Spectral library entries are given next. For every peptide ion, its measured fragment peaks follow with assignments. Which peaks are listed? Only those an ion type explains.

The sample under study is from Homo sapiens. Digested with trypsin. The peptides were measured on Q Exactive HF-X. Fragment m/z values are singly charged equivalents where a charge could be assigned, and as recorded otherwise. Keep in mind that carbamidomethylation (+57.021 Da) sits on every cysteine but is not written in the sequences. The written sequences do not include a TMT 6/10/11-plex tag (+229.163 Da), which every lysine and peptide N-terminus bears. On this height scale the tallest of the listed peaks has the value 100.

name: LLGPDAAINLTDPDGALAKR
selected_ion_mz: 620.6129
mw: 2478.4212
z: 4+
mz: [157.133, 175.119, 185.092, 185.128, 200.139, 213.087, 228.134, 230.170, 270.108, 284.124, 315.259, 341.146, 343.254, 383.192, 456.339, 513.360, 586.387, 616.350, 699.472, 725.440, 768.483, 796.478, 827.530, 839.520, 844.557, 867.515, 942.560, 959.585, 980.598, 1039.613, 1056.637, 1094.643, 1171.665, 1272.712, 1385.796, 1482.815, 1499.839, 1612.926]
intensity: [2, 6, 1, 1, 8, 6, 7, 13, 5, 2, 2, 3, 10, 1, 12, 15, 2, 2, 1, 44, 2, 32, 1, 4, 50, 33, 2, 3, 2, 3, 100, 2, 7, 18, 8, 5, 14, 2]
assignment: ["int AI-CO", "y1", "int PD-CO", "int AI", "int IN-CO", "int PD", "int IN", "tag ion", "int GPD", "int PDA", "a1", "int GPDA", "b1", "int LGPD", "b2", "b3", "y3-NH3", "parent-NH3++++", "y4-NH3", "b5", "a6", "b6", "y6-NH3", "a7", "y6", "b7", "y7-NH3", "y7", "b8", "y8-NH3", "y8", "b9", "y9", "y10", "y11", "y12-NH3", "y12", "y13"]
Conf.: 99%

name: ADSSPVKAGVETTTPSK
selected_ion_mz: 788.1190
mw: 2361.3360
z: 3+
mz: [230.170, 301.208, 376.276, 416.234, 503.266, 560.360, 562.304, 590.297, 661.410, 762.459, 786.418, 863.505, 992.548, 1143.678, 1148.637, 1214.716, 1219.679, 1271.737, 1342.811, 1370.804, 1499.851, 1600.897, 1683.933, 1701.948, 1773.054, 1802.987, 1947.121, 2362.345]
intensity: [18, 2, 3, 6, 1, 15, 1, 3, 2, 2, 1, 4, 3, 7, 3, 4, 1, 7, 3, 6, 8, 3, 2, 3, 4, 2, 5, 100]
assignment: ["tag ion", "b1", "y1", "b2", "b3", "y3", "a4", "b4", "y4", "y5", "b6", "y6", "y7", "b7", "y9", "b8", "y10", "b9", "a10", "b10", "b11", "b12", "b13-H2O", "b13", "y13", "b14", "y15", "parent"]
Conf.: 99%

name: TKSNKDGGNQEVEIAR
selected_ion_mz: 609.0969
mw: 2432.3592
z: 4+
mz: [158.092, 175.119, 229.130, 230.170, 359.240, 488.283, 587.351, 716.395, 1072.538, 1361.835, 1418.858, 1589.922, 1689.984, 1717.979, 1819.029, 1829.001, 1847.021, 1946.090, 2058.108, 2075.134, 2103.154, 2433.370]
intensity: [1, 7, 1, 7, 4, 3, 4, 3, 6, 14, 1, 5, 4, 6, 4, 2, 16, 4, 1, 11, 1, 100]
assignment: ["y1-NH3", "y1", "y2-NH3", "tag ion", "y3", "y4", "y5", "y6", "y10", "b6", "b7", "b9", "a10", "b10", "a11", "b11-H2O", "b11", "b12", "b13-NH3", "b13", "y15", "parent"]
Conf.: 99%

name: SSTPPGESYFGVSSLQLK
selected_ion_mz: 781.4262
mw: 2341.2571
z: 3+
mz: [101.071, 102.055, 120.081, 136.076, 155.082, 157.097, 173.128, 187.108, 201.123, 205.097, 223.108, 226.118, 230.170, 242.150, 244.129, 251.103, 283.144, 284.124, 311.139, 317.202, 353.182, 368.161, 371.156, 376.276, 381.177, 404.234, 468.209, 477.287, 487.271, 489.360, 505.282, 584.324, 599.409, 600.391, 602.335, 617.419, 631.272, 699.387, 730.503, 738.398, 756.410, 817.535, 857.456, 867.440, 885.452, 887.543, 904.567, 944.489, 954.474, 972.484, 1003.633, 1060.657, 1107.552, 1117.538, 1135.547, 1207.727, 1282.615, 1321.625, 1339.635]
intensity: [7, 6, 45, 93, 3, 4, 5, 4, 4, 7, 10, 3, 68, 8, 5, 4, 6, 6, 4, 6, 3, 4, 4, 100, 16, 10, 9, 12, 16, 66, 89, 10, 9, 14, 10, 54, 3, 4, 24, 3, 17, 24, 6, 5, 52, 3, 46, 4, 65, 63, 2, 18, 11, 29, 35, 7, 9, 2, 19]
assignment: ["imm Q", "imm E", "imm F", "imm Y", "int PG", "int GV", "int SL-CO", "int VS", "int SL", "int FG", "int SY-CO", "int GVS-H2O", "tag ion", "int LQ", "int GVS", "int SY", "int YF-CO", "int PGE", "int YF", "b1", "int TPPG", "int YFG", "int PGES", "y1", "int PPGE", "b2", "int PPGES", "a3", "b3-H2O", "y2", "b3", "b4-H2O", "y3-H2O", "y3-NH3", "b4", "y3", "int PPGESY", "b5", "y4", "b6-H2O", "b6", "y5", "a7", "b7-H2O", "b7", "y6-NH3", "y6", "a8", "b8-H2O", "b8", "y7", "y8", "a9", "b9-H2O", "b9", "y9", "b10", "b11-H2O", "b11"]
Conf.: 99%

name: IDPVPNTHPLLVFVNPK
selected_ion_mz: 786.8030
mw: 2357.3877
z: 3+
mz: [110.071, 120.081, 230.170, 315.259, 324.228, 343.254, 376.276, 423.297, 458.281, 473.329, 555.336, 569.363, 587.372, 626.408, 654.403, 686.441, 833.509, 865.499, 932.578, 938.550, 948.537, 966.548, 1045.662, 1075.611, 1085.597, 1103.604, 1200.656, 1255.796, 1285.746, 1313.742, 1426.828, 1525.895]
intensity: [94, 54, 90, 9, 28, 15, 92, 8, 59, 100, 11, 7, 33, 19, 69, 19, 26, 11, 15, 6, 12, 34, 9, 15, 8, 39, 7, 13, 17, 27, 16, 9]
assignment: ["imm H", "imm F", "tag ion", "a1", "int PLL", "b1", "y1", "int PLLV", "b2", "y2", "b3", "y3-H2O", "y3", "a4", "b4", "y4", "y5", "b6", "y6", "a7", "b7-H2O", "b7", "y7", "a8", "b8-H2O", "b8", "b9", "y9", "a10", "b10", "b11", "b12"]
Conf.: 99%

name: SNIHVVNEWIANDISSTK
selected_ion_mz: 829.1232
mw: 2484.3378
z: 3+
mz: [110.071, 159.092, 173.129, 201.123, 214.119, 226.082, 229.119, 230.077, 230.170, 244.093, 301.115, 316.129, 343.161, 376.276, 412.162, 414.199, 430.172, 431.245, 477.324, 516.334, 544.330, 564.356, 646.337, 651.388, 653.394, 681.389, 752.462, 764.472, 780.457, 879.526, 965.573, 976.512, 993.542, 993.568, 1047.555, 1064.579, 1094.617, 1105.588, 1122.611, 1177.666, 1280.696, 1308.690, 1363.737, 1421.774, 1492.812]
intensity: [25, 11, 2, 3, 3, 2, 2, 3, 33, 5, 5, 2, 5, 21, 2, 3, 5, 5, 10, 7, 30, 15, 2, 45, 10, 87, 5, 18, 61, 18, 4, 2, 15, 29, 3, 23, 14, 4, 100, 7, 18, 19, 2, 8, 3]
assignment: ["imm H", "imm W", "int IS-CO", "int IS", "int VN", "int NE-H2O", "int DI", "int ND", "tag ion", "int NE", "int AND", "int EW", "int VNE", "y1", "int NEW-H2O", "int IAND", "int NEW", "b2", "y2", "a3", "b3", "y3", "b9-NH3++", "y4", "a4", "b4", "a5", "y5", "b5", "b6", "a7", "y7-NH3", "y7", "b7", "y8-NH3", "y8", "a8", "b8-NH3", "b8", "y9", "a9", "b9", "y10", "b10", "b11"]
Conf.: 99%